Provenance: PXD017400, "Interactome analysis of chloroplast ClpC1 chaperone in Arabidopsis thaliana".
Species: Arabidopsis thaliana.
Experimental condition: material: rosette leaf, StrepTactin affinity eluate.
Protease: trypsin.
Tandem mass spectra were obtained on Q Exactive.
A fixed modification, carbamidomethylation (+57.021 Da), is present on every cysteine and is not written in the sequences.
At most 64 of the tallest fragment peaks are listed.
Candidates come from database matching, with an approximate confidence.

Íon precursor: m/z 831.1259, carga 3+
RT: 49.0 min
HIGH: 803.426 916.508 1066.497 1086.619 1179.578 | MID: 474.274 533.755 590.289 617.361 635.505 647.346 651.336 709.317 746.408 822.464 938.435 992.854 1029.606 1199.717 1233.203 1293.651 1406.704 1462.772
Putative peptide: LGHN[-17.0265]FVGTEQILLGLIGEGTGIAAK (35%); or other (65%)
Measured neutral mass: 2490.356 Da
Peak labels:
803.426: y9
1066.497: b10
1179.578: b11
916.508: y10
1086.619: y12
533.755: b10^2
1462.772: b14
938.435: b9
1029.606: y11
1199.717: y13
590.289: b11^2
746.408: y8
617.361: y7
651.336: b6